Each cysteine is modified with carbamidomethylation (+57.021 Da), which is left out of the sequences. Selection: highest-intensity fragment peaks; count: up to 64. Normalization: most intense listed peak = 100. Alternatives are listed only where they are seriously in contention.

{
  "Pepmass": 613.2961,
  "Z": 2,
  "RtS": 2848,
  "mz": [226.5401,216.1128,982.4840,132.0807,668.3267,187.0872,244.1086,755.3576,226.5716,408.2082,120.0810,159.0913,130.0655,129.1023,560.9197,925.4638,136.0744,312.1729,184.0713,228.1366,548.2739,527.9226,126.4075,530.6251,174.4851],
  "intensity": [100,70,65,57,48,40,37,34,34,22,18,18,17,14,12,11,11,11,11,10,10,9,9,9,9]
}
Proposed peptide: GWGGLSPYSSSK (fairly confident)
Formula: C55H80N14O18; Calculated monoisotopic mass: 1224.5775 Da; Precursor mass error: +0.1 ppm; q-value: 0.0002; Residues the ladder does not order: G1-W2, G4-L5, P7-Y8, S9-K12
Interpreted peaks:
- y1-H2O, 129.10
- Y immonium, 136.07
- W immonium, 159.09
- a2, 216.11
- int GGL, 228.14
- b2, 244.11
- y4, 408.21
- y6, 668.33
- y7, 755.36
- y9, 925.46
- y10, 982.48

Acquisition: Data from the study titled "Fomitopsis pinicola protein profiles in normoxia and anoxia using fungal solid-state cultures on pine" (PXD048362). The sample analysed here came from Fomitopsis pinicola. Protease for the digest: trypsin. The instrument was Orbitrap Exploris 480.